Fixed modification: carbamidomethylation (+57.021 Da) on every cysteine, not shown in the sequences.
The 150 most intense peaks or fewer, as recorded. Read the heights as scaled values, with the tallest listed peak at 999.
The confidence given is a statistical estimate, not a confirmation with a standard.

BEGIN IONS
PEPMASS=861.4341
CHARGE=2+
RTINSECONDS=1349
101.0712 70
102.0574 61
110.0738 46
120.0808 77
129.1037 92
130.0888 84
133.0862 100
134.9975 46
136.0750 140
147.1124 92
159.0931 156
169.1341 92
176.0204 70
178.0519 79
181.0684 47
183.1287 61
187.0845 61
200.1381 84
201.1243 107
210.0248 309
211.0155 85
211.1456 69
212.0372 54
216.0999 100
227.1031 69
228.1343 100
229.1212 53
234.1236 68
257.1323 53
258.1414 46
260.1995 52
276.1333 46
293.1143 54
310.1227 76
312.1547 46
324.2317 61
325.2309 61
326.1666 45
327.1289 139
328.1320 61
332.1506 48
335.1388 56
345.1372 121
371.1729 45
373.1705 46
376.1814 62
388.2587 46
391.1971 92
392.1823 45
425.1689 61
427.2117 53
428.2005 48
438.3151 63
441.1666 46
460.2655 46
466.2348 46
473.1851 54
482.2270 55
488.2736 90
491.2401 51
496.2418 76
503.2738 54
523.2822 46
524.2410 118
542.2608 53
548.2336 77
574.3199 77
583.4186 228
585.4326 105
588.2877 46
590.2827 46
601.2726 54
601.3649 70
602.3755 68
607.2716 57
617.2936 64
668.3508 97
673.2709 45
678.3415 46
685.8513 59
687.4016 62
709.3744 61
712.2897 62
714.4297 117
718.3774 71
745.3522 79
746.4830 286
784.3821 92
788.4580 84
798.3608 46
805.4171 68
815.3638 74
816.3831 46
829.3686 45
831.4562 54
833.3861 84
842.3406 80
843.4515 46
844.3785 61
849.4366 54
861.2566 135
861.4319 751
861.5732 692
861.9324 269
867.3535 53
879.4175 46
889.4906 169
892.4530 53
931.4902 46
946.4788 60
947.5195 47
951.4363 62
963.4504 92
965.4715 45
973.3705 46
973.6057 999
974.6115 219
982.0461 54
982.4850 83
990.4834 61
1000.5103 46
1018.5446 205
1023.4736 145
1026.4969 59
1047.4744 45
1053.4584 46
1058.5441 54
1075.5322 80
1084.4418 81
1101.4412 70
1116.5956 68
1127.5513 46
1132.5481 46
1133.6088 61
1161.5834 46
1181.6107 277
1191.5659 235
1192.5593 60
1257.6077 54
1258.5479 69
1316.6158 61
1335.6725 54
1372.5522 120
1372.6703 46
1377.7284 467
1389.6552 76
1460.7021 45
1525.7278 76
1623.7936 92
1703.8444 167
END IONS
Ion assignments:
y1 +K: 147.1124
y3 +LQ: 388.2587
y4 +D: 503.2738
y5 +A: 574.3199
y6 +L: 687.4016
y7 +T: 788.4580
y8 +T: 889.4906
y9 +E: 1018.5446
y10 +Y: 1181.6107
y12 +PV: 1377.7284
b2 +QS: 216.0999
b3 +E: 345.1372
y1-H2O: 129.1037
y1-NH3: 130.0888
y2-NH3: 258.1414
b3-H2O: 327.1289
b4-NH3: 425.1689
b5-NH3: 524.2410
b7-H2O: 815.3638
b12-H2O: 1316.6158
a1: 101.0712
parent++: 861.4319
internal VYE: 392.1823
internal PVYET: 590.2827
Imm-Y: 136.0750
b3-H2O M+1: 328.1320
parent++ M+1: 861.9324
ID: QSEPVYETTLADLQK (confidence 99%)
Modified residues: none | Precursor error: +1.0 ppm | Observed mass: 1720.854 Da | Residues whose order the peaks leave open: Q1-S2, P4-V5, L13-Q14

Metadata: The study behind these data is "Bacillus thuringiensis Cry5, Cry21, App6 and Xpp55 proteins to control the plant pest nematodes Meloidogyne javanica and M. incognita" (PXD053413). Sample source (organism): Bacillus thuringiensis. enzyme=trypsin. MS used: TripleTOF 6600.